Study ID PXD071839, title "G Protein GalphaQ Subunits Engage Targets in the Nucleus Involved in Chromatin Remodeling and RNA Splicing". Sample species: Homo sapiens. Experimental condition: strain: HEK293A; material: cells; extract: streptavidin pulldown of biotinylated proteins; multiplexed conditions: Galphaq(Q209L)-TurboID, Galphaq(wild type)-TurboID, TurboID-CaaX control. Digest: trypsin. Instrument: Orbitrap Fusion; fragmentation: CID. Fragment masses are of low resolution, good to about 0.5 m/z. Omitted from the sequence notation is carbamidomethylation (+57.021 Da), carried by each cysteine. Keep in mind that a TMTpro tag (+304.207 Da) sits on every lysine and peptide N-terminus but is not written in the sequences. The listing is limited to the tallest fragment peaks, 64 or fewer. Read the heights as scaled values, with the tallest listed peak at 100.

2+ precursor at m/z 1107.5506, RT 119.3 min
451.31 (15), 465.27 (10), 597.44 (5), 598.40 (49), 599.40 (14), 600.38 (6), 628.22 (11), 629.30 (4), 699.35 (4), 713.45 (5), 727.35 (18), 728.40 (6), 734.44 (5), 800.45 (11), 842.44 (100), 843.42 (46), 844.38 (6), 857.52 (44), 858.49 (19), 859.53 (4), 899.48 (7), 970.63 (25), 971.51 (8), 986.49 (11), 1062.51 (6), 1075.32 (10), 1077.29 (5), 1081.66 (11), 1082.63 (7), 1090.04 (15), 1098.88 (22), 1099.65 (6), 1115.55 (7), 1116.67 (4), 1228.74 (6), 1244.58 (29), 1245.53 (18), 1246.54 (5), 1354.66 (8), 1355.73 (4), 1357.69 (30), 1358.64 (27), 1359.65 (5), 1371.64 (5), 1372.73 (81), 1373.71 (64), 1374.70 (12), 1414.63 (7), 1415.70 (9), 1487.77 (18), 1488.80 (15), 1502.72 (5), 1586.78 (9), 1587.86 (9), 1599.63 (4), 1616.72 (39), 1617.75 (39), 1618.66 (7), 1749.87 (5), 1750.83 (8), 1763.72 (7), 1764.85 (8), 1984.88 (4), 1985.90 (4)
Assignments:
- 842.44: b4
- 1372.73: y10
- 1373.71: y10 13C
- 598.40: y2
- 843.42: b4 13C
- 857.52: y5
- 1616.72: b12
- 1617.75: b12 13C
- 1357.69: b9
- 1244.58: b8
- 1358.64: b9 13C
- 970.63: y6
- 1098.88: precursor-H2O^2
- 858.49: y5 13C
- 727.35: b3
- 1487.77: y11
- 1245.53: b8 13C
- 1488.80: y11 13C
- 451.31: y1
- 599.40: y2 13C
- 628.22: b2
- 986.49: b6
- 1081.66: y7-H2O
- 800.45: y4
- 465.27: b1
- 1587.86: y12 13C
- 1586.78: y12
- 1764.85: b13 13C
- 1354.66: y10-H2O
- 971.51: y6 13C
- 899.48: b5
- 1763.72: b13
- 1115.55: b7
- 1414.63: b10
- 1228.74: y8
- 728.40: b3 13C
- 713.45: y3
- 1749.87: y13
- 699.35: a3
- 629.30: b2 13C
- 1116.67: b7 13C
Proposed peptide: CYVDGSEEIGSDFK, 99%
Chemical formula: C84[13C]14H150N18[15N]4O33S; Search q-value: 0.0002; From protein: Coxsackievirus and adenovirus receptor (CXADR, P78310); Precursor neutral mass: 2213.087 Da; Residues the ladder does not order: none